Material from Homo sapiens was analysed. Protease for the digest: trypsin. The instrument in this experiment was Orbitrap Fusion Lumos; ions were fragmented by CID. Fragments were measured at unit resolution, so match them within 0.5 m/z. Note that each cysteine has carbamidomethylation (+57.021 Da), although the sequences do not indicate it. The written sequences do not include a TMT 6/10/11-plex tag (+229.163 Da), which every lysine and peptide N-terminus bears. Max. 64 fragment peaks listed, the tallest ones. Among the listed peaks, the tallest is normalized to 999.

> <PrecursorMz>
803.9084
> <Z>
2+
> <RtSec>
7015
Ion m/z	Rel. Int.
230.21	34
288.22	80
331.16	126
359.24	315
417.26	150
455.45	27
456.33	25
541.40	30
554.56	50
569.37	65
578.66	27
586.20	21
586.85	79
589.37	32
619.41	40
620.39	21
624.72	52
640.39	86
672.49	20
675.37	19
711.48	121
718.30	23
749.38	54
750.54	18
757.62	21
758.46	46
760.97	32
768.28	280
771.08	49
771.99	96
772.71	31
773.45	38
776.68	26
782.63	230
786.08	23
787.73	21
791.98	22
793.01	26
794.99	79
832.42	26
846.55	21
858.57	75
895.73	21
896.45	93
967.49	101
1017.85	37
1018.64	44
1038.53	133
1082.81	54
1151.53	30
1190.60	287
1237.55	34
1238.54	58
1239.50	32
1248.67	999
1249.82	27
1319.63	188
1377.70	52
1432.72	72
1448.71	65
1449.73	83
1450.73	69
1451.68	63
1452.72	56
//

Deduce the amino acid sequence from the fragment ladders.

The 2+ precursor at m/z 803.9084 corresponds to a neutral mass of 1605.802 Da.

We read the y series from the C-terminus, starting from water plus a proton (19.018):
y2 288.22: +269.20 = perhaps L/I + R (order unknown)
y3 417.26: +129.04 = E
y5 589.37: +172.11 = perhaps A + T, or D + G (order unknown)
y6 749.38: +160.01 = C(+57.02)
y7 896.45: +147.07 = F
y8 967.49: +71.04 = A
y9 1038.53: +71.04 = A
y10 1151.53: +113.00 = L/I
y11 1248.67: +97.14 = P
Mass difference, last y ion to MH+: 358.14 = E with the terminal +229.16

b series read N-terminus first; origin at a proton (1.007):
b1 359.24: +358.23 = E with the terminal +229.16
b2 456.33: +97.09 = P
b3 569.37: +113.04 = L/I
b4 640.39: +71.02 = A
b5 711.48: +71.09 = A
b6 858.57: +147.09 = F
b7 1018.64: +160.07 = C(+57.02)
b9 1190.60: +171.96 = perhaps A + T, or D + G (order unknown)
b10 1319.63: +129.03 = E
b11 1432.72: +113.09 = L/I
Remaining mass between the last b ion and MH+ - H2O: 156.08 = R

Sequence with mass gaps: EPLAAFC{171.96}ELR. Leu and Ile weigh the same, so both are written L.

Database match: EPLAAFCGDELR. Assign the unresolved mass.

171.96: GD, 172.048 by calculation
Calculated mass 1605.802 Da; observed 1605.802 Da.

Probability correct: 0.99
Assigned peaks: 288.22 (y2); 417.26 (y3); 589.37 (y5); 749.38 (y6); 896.45 (y7); 967.49 (y8); 1038.53 (y9); 1151.53 (y10); 1248.67 (y11); 359.24 (b1); 456.33 (b2); 569.37 (b3); 640.39 (b4); 711.48 (b5); 858.57 (b6); 1018.64 (b7); 1190.60 (b9); 1319.63 (b10); 1432.72 (b11); 331.16 (a1); 541.40 (a3); 794.99 (precursor-H2O^2+); 750.54 (y6 M+1); 1249.82 (y11 M+1)